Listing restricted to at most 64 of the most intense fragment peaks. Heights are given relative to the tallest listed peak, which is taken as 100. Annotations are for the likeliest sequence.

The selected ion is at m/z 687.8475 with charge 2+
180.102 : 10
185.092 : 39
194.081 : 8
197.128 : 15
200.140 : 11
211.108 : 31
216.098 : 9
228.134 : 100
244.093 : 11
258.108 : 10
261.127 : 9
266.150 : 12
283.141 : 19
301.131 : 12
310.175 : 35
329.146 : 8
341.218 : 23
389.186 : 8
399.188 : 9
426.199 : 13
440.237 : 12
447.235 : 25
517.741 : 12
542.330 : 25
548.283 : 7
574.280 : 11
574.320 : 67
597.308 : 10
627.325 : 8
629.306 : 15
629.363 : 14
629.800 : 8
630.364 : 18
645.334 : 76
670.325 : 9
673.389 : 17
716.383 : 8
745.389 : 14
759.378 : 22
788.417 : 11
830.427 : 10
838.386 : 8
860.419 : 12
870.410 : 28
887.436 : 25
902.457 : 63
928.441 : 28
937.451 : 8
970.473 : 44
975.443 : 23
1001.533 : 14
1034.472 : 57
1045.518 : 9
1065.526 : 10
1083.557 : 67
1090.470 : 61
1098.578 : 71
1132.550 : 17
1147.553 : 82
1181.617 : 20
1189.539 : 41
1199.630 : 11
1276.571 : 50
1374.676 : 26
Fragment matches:
| m/z | ion |
|---|---|
| 310.175 | y2 |
| 447.235 | y3 |
| 548.283 | y4 |
| 645.334 | y5 |
| 759.378 | y6 |
| 887.436 | y7 |
| 1034.472 | y8 |
| 517.741 | y8^2 |
| 1147.553 | y9 |
| 574.280 | y9^2 |
| 228.134 | b2 |
| 341.218 | b3 |
| 1065.526 | b9 |
| 627.325 | y5-18 |
| 870.410 | y7-17 |
| 970.473 | y8-64 |
| 1083.557 | y9-64 |
| 629.306 | y10-18^2 |
| 629.800 | y10-17^2 |
| 211.108 | b2-17 |
| 200.140 | a2 |
| 1374.676 | precursor |
| 389.186 | int. QIM(ox) |
Candidates: {"VQIM(ox)QNPTHYK": 0.99}
Modifications: oxidation on M4
Formula: C60H95N17O18S
Theoretical neutral mass: 1373.6762 Da
Intensity explained: 47%
Bond coverage: 8 of 10
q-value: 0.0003
From protein: Small ribosomal subunit protein uS13A (RPS18A, P0CX55)
Protein positions: 70-80
Specificity: one end was not made by the enzyme
Residues the ladder does not order: V1-Q2, Y10-K11

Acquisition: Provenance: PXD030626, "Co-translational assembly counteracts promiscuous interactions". Derived from Saccharomyces cerevisiae. Protease: trypsin. Source instrument: Orbitrap Fusion Lumos. The software merged each recognised isotope cluster into one peak at charge 1.